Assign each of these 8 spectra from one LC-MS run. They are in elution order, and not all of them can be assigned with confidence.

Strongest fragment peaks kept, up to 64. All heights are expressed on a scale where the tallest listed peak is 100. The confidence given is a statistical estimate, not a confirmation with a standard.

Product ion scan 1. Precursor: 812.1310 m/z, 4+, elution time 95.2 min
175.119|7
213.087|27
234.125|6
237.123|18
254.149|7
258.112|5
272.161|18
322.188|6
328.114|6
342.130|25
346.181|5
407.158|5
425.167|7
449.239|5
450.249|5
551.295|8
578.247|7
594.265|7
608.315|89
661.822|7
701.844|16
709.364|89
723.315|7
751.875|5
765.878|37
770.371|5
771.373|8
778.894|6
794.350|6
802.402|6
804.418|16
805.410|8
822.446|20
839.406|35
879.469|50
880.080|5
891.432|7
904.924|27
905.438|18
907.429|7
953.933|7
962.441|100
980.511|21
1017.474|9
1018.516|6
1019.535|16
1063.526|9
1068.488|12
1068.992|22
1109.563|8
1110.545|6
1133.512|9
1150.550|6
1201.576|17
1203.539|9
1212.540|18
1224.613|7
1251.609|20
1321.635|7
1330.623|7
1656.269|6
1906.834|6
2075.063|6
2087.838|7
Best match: GAQEAHEAIRPAGNQFMDPDETGLTGTQFR via the M+1 peak (confident, 99%)
Labelled peaks: y1 = 175.119, y2 = 322.188, y3 = 450.249, y4 = 551.295, y5 = 608.315, y6 = 709.364, y7 = 822.446, y8 = 879.469, y9 = 980.511, y10 = 1109.563, y12 = 1321.635, b6 = 594.265, b7 = 723.315, b8 = 794.350, b9 = 907.429, b10 = 1063.526, b14(2+) = 701.844, b15(2+) = 765.878, b16(2+) = 839.406, b17(2+) = 904.924, b18(2+) = 962.441, b20(2+) = 1068.488, y6-H2O(2+) = 346.181, y7-NH3 = 805.410, b18-NH3 = 1906.834, b18-NH3(2+) = 953.933, b23-NH3(2+) = 1203.539, internal DP = 213.087, internal TGL-H2O = 254.149, internal TGL = 272.161, internal DPD = 328.114, internal PDE = 342.130, b20(2+)+i = 1068.992

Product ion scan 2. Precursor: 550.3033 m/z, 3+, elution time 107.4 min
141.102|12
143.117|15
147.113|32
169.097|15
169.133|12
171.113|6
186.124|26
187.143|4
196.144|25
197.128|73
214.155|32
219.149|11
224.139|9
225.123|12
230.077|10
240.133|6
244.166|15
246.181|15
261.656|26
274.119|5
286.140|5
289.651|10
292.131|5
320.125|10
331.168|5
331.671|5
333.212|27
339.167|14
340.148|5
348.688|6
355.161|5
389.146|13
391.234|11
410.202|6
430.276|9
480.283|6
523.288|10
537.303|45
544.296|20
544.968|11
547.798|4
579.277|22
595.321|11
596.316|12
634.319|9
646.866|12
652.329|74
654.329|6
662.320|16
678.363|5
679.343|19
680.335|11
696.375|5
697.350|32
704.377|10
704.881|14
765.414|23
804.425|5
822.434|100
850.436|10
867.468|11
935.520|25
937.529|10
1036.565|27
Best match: QIDAK[+57.0215]TLGLDGFSVK (leaning, 75%)
Labelled peaks: y1 = 147.113, y2 = 246.181, y3 = 333.212, y4 = 480.283, y5 = 537.303, y6 = 652.329, y7 = 765.414, y8 = 822.434, y9 = 935.520, y10 = 1036.565, y12(2+) = 646.866, y13(2+) = 704.377, y6-H2O = 634.319, y8-H2O = 804.425, b2-H2O = 224.139, b2-NH3 = 225.123, b3-H2O = 339.167, b3-NH3 = 340.148, b4-H2O = 410.202, b5-H2O = 595.321, b6-NH3 = 697.350, b6-H2O(2+) = 348.688, b10-H2O(2+) = 547.798, a2 = 214.155, p-H2O(3+) = 544.296, internal LG-CO = 143.117, internal LG = 171.113, internal GFS-H2O = 274.119, internal GLD = 286.140, internal GFS = 292.131, internal DGF = 320.125, y13(2+)+i = 704.881

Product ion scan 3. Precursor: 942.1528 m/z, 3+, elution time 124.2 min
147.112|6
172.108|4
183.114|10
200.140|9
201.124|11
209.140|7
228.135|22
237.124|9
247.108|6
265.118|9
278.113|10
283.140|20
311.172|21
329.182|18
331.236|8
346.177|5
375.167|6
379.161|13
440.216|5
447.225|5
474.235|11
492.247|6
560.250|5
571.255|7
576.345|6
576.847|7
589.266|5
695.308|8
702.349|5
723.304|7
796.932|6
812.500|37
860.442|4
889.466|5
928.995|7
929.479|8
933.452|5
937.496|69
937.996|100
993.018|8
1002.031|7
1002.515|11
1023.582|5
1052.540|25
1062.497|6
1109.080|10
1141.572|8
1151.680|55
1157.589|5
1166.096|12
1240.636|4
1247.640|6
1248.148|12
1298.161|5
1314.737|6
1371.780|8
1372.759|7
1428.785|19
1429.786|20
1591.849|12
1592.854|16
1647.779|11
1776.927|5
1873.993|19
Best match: GAVTYNLTEPGQYGGYPLEPLRDALK via the M+2 peak (confident, 99%)
Labelled peaks: y1 = 147.112, y3 = 331.236, y7 = 812.500, y10 = 1151.680, y10(2+) = 576.345, y11 = 1314.737, y12 = 1371.780, y13 = 1428.785, y14 = 1591.849, y16 = 1776.927, y17 = 1873.993, y17(2+) = 937.496, y19(2+) = 1052.540, y20(2+) = 1109.080, y21(2+) = 1166.096, y22(2+) = 1247.640, y23(2+) = 1298.161, b3 = 228.135, b4 = 329.182, b5 = 492.247, y18-H2O(2+) = 993.018, y21-NH3(2+) = 1157.589, b4-H2O = 311.172, b5-H2O = 474.235, b6-NH3 = 589.266, b7-NH3 = 702.349, a3 = 200.140, internal VT-H2O = 183.114, internal VT = 201.124, internal TY-CO = 237.124, internal TY-H2O = 247.108, internal TY = 265.118, internal YN = 278.113, internal PGQ = 283.140, internal GGYP = 375.167, internal TYN = 379.161, internal PGQYGG = 560.250, y10(2+)+i = 576.847, y17(2+)+i = 937.996, y22(2+)+i = 1248.148, y13+i = 1429.786, y14+i = 1592.854

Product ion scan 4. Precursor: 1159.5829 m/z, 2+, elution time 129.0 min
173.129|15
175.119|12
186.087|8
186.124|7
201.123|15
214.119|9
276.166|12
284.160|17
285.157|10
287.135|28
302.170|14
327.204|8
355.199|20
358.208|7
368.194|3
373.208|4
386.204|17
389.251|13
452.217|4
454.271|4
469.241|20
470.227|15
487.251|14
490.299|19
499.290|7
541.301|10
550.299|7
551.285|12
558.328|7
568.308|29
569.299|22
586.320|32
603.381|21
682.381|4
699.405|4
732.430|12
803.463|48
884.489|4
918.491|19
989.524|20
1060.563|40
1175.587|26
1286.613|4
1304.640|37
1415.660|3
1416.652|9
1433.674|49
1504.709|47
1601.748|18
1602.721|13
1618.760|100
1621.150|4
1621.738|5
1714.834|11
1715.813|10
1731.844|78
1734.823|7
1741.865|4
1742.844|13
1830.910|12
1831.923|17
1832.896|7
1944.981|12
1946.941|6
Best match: SITANVINAEEDAADAELTLTR via the M+1 peak (confident, 99%)
Labelled peaks: y1 = 175.119, y2 = 276.166, y3 = 389.251, y4 = 490.299, y5 = 603.381, y6 = 732.430, y7 = 803.463, y8 = 918.491, y9 = 989.524, y10 = 1060.563, y11 = 1175.587, y12 = 1304.640, y13 = 1433.674, y14 = 1504.709, y15 = 1618.760, y16 = 1731.844, y17 = 1830.910, b2 = 201.123, b3 = 302.170, b4 = 373.208, b5 = 487.251, b6 = 586.320, b7 = 699.405, b9 = 884.489, y12-H2O = 1286.613, y13-H2O = 1415.660, y13-NH3 = 1416.652, b3-H2O = 284.160, b4-H2O = 355.199, b5-H2O = 469.241, b5-NH3 = 470.227, b6-H2O = 568.308, b6-NH3 = 569.299, b7-NH3 = 682.381, a2 = 173.129, a6 = 558.328, internal AN = 186.087, internal NV-CO = 186.124, internal NV = 214.119, internal ANV = 285.157, internal TAN = 287.135, internal NVI = 327.204, internal TANV = 386.204, y17+i = 1831.923

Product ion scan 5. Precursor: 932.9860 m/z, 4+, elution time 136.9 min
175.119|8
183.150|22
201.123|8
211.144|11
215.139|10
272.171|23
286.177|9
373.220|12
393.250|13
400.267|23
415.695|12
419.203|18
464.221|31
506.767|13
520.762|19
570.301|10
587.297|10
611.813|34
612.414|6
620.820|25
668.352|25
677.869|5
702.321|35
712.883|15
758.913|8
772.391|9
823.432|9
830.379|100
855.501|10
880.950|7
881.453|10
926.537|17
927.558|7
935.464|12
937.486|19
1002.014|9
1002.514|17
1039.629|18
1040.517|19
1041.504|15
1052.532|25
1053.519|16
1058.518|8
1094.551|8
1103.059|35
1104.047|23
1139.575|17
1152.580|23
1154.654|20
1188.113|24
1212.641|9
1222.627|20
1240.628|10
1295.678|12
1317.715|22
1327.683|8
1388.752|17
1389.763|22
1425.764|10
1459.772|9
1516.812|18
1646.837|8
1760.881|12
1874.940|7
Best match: RFDPADQPIVTLAVTTELDEGAAYDLANEVIKPR via the M+1 peak (confident, 99%)
Labelled peaks: y1 = 175.119, y2 = 272.171, y3 = 400.267, y5 = 612.414, y7 = 855.501, y8 = 926.537, y9 = 1039.629, y10 = 1154.654, y11 = 1317.715, y12 = 1388.752, y13 = 1459.772, y14 = 1516.812, y14(2+) = 758.913, y15(2+) = 823.432, y16 = 1760.881, y16(2+) = 880.950, y17(2+) = 937.486, y18(2+) = 1002.014, y18(3+) = 668.352, y19(2+) = 1052.532, y20(2+) = 1103.059, y21(2+) = 1152.580, y22(2+) = 1188.113, b3 = 419.203, b5 = 587.297, b6 = 702.321, b7 = 830.379, b7(2+) = 415.695, b8(2+) = 464.221, b9 = 1040.517, b9(2+) = 520.762, b10 = 1139.575, b10(2+) = 570.301, b11 = 1240.628, b11(2+) = 620.820, b13(2+) = 712.883, y20-NH3(2+) = 1094.551, y31-NH3(2+) = 1646.837, b11-H2O = 1222.627, b11-H2O(2+) = 611.813, a11 = 1212.641, internal PI-CO = 183.150, internal VT = 201.123, internal PI = 211.144, internal TL = 215.139, internal TLA = 286.177, y16(2+)+i = 881.453, y18(2+)+i = 1002.514, y12+i = 1389.763

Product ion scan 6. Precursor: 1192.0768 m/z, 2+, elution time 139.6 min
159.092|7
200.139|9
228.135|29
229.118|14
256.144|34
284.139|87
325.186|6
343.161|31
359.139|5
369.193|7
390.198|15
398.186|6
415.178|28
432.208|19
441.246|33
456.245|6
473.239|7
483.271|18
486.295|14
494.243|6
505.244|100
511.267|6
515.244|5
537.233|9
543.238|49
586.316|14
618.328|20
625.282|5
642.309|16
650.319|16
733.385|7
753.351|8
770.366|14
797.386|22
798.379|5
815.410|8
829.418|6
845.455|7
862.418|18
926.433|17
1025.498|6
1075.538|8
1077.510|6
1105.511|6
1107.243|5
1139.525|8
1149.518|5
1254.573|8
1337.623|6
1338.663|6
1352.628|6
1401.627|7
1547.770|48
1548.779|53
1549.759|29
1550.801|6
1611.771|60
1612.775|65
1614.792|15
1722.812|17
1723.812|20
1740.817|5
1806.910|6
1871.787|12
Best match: LNPWMQPIFDNVEFLM[+15.9949]GADK via the M+2 peak (confident, 99%)
Labelled peaks: y4 = 390.198, y5 = 537.233, y6 = 650.319, y7 = 797.386, y8 = 926.433, y9 = 1025.498, y11 = 1254.573, y12 = 1401.627, y14 = 1611.771, y18(2+) = 1077.510, b2 = 228.135, b3 = 325.186, b4 = 511.267, b5 = 642.309, b6 = 770.366, y5-CH4SO = 473.239, y6-CH4SO = 586.316, y7-CH4SO = 733.385, y10-CH4SO = 1075.538, y14-CH4SO = 1547.770, y15-NH3 = 1722.812, b4-NH3 = 494.243, b5-NH3 = 625.282, a2 = 200.139, a4 = 483.271, internal NVE = 343.161, internal NPW = 398.186, internal PWM = 415.178, internal PWMQ = 543.238, Imm-W = 159.092, y14-CH4SO+i = 1548.779, y14+i = 1612.775, y15-NH3+i = 1723.812

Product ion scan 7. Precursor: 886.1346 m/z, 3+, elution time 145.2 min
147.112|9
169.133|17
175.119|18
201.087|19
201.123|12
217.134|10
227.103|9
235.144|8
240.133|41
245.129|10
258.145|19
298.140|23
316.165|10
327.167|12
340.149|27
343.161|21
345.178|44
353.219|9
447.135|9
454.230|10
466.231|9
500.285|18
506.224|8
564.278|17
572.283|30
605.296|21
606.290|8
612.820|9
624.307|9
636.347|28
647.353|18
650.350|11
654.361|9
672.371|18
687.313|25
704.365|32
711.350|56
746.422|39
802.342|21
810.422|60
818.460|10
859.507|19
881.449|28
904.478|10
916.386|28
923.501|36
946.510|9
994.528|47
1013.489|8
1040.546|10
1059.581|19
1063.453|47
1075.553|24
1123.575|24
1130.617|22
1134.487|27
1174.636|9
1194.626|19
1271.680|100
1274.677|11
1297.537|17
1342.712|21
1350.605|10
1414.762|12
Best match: GSISPEAPAALFTAAPVEQWMQLLK via the M+1 peak (confident, 99%)
Labelled peaks: y1 = 147.112, y6 = 818.460, y7 = 946.510, y8 = 1075.553, y9 = 1174.636, y10 = 1271.680, y10(2+) = 636.347, y11 = 1342.712, y16(2+) = 923.501, b3 = 258.145, b4 = 345.178, b10 = 881.449, b11 = 994.528, b3-H2O = 240.133, b4-H2O = 327.167, b7-H2O = 624.307, b12-H2O = 1123.575, internal PEA = 298.140, internal PAAL = 353.219, internal PVEQ = 454.230, internal PEAPA = 466.231, internal PAALF = 500.285

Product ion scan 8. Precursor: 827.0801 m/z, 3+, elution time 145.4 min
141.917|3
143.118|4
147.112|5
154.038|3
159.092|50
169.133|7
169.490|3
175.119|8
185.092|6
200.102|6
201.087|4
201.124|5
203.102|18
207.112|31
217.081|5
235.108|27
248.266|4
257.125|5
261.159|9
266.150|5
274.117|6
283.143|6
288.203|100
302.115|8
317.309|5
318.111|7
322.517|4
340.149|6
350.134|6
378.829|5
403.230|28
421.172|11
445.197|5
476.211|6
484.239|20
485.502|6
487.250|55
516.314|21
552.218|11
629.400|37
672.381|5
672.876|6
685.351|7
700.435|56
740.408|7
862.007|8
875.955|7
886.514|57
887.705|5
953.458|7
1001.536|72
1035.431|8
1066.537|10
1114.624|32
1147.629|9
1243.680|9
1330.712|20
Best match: AYADMPSVAELSEIDWALLDLR via the M+1 peak (confident, 99%)
Labelled peaks: y1 = 175.119, y2 = 288.203, y3 = 403.230, y4 = 516.314, y5 = 629.400, y6 = 700.435, y7 = 886.514, y8 = 1001.536, y9 = 1114.624, y10 = 1243.680, y11 = 1330.712, b2 = 235.108, b4 = 421.172, b5 = 552.218, a2 = 207.112, internal PS = 185.092, internal AE = 201.087, internal LS = 201.124, internal SE = 217.081, internal DW-CO = 274.117, internal DW = 302.115, internal ADM = 318.111, internal YAD = 350.134, internal PSVAE = 484.239, Imm-W = 159.092

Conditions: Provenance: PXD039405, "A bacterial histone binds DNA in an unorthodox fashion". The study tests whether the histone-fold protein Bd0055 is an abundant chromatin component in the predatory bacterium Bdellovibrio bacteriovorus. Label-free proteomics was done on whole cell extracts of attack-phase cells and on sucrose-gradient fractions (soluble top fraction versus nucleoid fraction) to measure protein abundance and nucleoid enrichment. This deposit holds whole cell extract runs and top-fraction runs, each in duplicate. Recorded for this sample: organism: Bdellovibrio bacteriovorus; material: cells; extract: whole cell extract; method: Q Exactive, HCD, 120 min gradient. Protease for the digest: trypsin. The peptide ions were fragmented by HCD.